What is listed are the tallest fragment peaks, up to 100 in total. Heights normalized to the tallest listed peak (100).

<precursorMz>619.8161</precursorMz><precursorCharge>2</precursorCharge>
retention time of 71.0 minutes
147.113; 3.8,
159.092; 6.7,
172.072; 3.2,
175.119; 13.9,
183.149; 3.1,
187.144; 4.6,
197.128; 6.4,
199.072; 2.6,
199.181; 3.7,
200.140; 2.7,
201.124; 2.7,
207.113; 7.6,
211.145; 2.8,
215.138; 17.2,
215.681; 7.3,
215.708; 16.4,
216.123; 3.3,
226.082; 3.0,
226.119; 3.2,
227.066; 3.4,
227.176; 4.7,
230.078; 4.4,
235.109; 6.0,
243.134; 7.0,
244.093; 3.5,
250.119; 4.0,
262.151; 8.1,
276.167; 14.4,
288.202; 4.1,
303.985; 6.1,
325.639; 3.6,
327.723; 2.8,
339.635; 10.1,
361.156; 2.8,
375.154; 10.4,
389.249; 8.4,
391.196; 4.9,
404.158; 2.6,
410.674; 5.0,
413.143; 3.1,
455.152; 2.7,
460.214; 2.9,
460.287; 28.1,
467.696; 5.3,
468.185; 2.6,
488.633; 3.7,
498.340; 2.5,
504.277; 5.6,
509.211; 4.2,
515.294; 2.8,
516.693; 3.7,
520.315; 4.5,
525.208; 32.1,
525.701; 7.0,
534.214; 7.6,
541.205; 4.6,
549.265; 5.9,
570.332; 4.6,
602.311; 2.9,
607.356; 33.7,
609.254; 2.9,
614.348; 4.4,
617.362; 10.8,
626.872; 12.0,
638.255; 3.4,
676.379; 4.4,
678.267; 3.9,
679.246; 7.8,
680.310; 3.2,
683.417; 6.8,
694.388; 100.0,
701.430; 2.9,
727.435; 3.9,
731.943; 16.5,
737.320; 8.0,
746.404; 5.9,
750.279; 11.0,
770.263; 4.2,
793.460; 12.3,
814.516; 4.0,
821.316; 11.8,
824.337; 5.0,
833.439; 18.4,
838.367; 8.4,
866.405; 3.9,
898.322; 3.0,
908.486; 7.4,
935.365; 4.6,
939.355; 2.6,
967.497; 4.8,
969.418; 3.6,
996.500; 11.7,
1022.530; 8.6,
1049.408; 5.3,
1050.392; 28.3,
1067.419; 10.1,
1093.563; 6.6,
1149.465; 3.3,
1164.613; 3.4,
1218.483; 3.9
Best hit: ELYSEILDTR
Confidence: 90%
Modified residues: none
Precursor error: -1.1 ppm
Bond coverage: 8 of 9
Protein: Large ribosomal subunit protein bL28m (MRPL28, Q2HJJ1)
Protein positions: 113-122
Taxon: Bos taurus
Order not shown by the fragments: E1-L2
Peak assignments: {"y1": 175.119, "y2": 276.167, "y3": 391.196, "y4": 504.277, "y5": 617.362, "y6": 746.404, "y7": 833.439, "y8": 996.500, "b2": 243.134, "a2": 215.138}
Probably mixed in: QDWEHAANDVSFATIR/3 at m/z 620.63, with b2 244.093, y2 288.202, y3 389.249, y4 460.287, y5 607.356, y6 694.388, y7 793.460, y8 908.486, y9 1022.530, b9 1067.419, y10 1093.563

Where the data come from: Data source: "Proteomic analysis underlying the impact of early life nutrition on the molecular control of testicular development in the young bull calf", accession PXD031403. Source species: Bos taurus. The peptides come from proteins digested with trypsin. Instrument: Q Exactive, HCD.